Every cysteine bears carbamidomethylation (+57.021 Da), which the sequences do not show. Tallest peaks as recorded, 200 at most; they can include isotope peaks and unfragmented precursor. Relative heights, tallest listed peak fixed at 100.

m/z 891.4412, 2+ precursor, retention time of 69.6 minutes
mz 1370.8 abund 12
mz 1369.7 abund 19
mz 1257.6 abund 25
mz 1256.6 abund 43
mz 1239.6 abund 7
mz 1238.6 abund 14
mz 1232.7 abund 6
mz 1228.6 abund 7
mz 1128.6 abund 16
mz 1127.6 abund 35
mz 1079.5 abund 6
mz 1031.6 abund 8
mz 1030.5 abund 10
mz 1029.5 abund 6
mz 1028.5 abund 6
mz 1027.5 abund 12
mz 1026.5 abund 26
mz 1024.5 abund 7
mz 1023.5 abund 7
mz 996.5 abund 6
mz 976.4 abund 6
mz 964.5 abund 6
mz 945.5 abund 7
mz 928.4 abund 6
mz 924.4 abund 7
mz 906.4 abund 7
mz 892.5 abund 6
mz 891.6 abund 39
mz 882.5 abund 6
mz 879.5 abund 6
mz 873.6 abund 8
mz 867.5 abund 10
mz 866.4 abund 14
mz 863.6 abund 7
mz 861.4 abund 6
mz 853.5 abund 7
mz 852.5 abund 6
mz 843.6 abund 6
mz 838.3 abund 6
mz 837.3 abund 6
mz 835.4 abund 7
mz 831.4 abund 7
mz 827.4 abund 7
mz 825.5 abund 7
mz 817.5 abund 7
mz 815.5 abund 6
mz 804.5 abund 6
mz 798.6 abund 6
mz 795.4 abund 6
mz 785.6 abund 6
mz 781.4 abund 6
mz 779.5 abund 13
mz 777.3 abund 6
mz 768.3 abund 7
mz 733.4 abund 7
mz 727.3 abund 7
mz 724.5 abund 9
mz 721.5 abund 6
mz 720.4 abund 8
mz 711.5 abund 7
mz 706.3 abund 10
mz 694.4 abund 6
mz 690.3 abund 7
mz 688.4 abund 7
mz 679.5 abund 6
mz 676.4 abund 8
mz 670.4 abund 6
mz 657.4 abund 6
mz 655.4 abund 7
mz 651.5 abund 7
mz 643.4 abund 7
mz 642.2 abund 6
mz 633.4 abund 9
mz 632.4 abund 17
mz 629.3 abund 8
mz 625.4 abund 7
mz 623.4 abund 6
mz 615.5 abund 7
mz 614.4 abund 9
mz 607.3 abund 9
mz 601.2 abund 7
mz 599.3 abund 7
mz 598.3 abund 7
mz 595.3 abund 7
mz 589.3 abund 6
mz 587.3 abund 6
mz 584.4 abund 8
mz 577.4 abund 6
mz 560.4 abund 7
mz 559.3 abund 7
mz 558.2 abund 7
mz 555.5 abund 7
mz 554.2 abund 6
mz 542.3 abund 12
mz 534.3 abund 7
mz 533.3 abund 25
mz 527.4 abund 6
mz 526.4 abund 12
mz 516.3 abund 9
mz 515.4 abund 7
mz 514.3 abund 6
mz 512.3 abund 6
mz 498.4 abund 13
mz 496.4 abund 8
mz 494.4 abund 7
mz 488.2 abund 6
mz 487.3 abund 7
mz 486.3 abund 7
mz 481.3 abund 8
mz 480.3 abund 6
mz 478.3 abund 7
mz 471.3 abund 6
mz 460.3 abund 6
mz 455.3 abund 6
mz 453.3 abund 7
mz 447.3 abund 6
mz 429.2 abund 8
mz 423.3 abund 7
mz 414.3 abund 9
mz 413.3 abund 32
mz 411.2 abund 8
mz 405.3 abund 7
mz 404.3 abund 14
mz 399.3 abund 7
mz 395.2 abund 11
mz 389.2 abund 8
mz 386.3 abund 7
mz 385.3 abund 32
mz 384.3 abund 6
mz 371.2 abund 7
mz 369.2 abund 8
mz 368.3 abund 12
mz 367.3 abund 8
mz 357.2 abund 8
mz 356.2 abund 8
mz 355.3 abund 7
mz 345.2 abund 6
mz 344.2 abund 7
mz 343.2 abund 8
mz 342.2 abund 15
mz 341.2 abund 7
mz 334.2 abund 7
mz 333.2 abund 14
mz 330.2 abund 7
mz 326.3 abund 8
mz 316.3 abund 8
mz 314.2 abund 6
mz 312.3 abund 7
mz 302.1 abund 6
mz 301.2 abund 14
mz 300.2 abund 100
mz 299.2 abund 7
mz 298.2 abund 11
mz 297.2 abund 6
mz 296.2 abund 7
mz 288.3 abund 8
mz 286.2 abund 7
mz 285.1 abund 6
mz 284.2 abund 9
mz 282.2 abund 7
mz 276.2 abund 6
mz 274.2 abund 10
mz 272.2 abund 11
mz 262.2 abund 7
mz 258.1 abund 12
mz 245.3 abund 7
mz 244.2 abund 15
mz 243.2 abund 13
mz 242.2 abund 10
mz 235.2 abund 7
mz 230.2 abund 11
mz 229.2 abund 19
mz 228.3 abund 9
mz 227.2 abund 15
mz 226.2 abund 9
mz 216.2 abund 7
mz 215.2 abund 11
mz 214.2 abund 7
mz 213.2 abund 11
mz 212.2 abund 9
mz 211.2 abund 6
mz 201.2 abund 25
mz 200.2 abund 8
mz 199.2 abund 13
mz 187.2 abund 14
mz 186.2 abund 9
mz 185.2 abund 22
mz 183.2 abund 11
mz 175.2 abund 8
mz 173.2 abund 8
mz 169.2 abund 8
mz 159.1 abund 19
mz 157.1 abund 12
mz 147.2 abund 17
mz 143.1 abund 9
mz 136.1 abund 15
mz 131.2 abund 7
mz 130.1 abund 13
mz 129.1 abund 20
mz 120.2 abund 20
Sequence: LADLLETCSFVEAWK (prob. 0.99)
Modified residues: only the fixed ones
Elemental formula: C81H124N18O25S
Precursor mass error: -1.5 ppm
Explained intensity: 35%
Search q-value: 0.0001
Source protein: Eukaryotic translation initiation factor 3 subunit K (A0A913WRU9)
Residues: 104-118
Protein's organism: Exaiptasia diaphana
Neutral mass: 1780.868 Da
Explained peaks: b3 (300.2), y10 (1256.6), y9 (1127.6), b4 (413.3), a4 (385.3), y8 (1026.5), y4 (533.3), y10 isotope (1257.6), b2 (185.2), y1-H2O (129.1), Imm-F (120.2), Imm-W (159.1), y11 (1369.7), y1 (147.2), y5 (632.4), y9 isotope (1128.6), y2 (333.2), y7 (866.4), y3 (404.3), y10-H2O (1238.6), y6 (779.5), a5 (498.4), y8 isotope (1027.5), a2 (157.1), y11 isotope (1370.8), b5 (526.4), b4-H2O (395.2), a3 (272.2), y7 isotope (867.5), y4-NH3 (516.3), b4 isotope (414.3), y5 isotope (633.4), y5-H2O (614.4), y2-NH3 (316.3), b3-H2O (282.2), y4 isotope (534.3), b6 (655.4), y4-H2O (515.4)

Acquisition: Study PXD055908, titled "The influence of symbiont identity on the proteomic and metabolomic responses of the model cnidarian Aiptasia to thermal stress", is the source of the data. The origin of the sample is Exaiptasia diaphana. Conditions of this sample: material: host tissue fraction (symbionts removed). Digestion was done with trypsin. Fragmentation: HCD; instrument: Orbitrap Fusion Lumos. Expect fragment mass errors of up to 0.5 m/z.